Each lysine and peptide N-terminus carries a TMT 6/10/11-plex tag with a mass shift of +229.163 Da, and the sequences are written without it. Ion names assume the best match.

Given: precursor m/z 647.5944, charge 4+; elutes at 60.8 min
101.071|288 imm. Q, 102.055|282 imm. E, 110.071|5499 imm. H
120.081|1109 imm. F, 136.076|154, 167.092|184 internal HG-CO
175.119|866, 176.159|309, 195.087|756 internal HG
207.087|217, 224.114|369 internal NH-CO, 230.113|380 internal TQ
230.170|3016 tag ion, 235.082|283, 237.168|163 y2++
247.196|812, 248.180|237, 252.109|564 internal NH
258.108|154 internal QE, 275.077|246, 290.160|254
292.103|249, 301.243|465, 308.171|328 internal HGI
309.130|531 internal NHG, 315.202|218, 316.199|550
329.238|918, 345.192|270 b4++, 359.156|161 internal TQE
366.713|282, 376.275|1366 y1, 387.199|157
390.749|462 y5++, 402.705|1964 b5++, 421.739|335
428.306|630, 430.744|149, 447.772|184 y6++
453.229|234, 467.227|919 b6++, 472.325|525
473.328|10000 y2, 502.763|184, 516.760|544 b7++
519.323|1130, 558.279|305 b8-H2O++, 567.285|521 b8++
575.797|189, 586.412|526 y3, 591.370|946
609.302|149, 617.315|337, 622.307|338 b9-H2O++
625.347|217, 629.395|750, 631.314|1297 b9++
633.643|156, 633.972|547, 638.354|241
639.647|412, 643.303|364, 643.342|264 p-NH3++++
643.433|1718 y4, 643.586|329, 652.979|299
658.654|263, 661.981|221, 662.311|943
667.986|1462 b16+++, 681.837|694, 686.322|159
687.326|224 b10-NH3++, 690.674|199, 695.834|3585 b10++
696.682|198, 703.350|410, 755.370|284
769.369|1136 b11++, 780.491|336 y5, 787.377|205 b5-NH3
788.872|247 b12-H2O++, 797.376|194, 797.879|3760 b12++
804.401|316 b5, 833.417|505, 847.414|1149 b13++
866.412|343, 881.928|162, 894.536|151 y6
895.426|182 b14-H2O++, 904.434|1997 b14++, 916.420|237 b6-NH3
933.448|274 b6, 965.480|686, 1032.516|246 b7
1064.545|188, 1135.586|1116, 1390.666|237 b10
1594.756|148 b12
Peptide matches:
1. SRSEDEVTQEFGVNHGIPK, 99%
Modifications: only the fixed ones | Formula: C106[13C]8H181N29[15N]2O37 | Explained intensity: 71% | Measured neutral mass: 2586.348 Da | Termini: one end was not made by the enzyme

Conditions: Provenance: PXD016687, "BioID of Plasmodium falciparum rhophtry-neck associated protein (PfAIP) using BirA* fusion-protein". The biological source of the sample is Plasmodium falciparum. Schizont-stage infected erythrocytes purified, lysed; streptavidin pull-down of biotinylated proteins, on-bead trypsin digestion, TMT6plex labelling and pooling; nanoLC C18 (HSS T3), Q Exactive Plus, positive DDA. Sample conditions: material: schizont-infected erythrocytes; genotype: PfAIP-2xFKBP-GFP with mCherry-FRB-BirA* ligase; extract: streptavidin enrichment of biotinylated proteins; method: TMT labelling, nanoLC-MS/MS Q Exactive Plus, positive DDA; mixed samples: rapalog-treated and untreated. Digested with trypsin.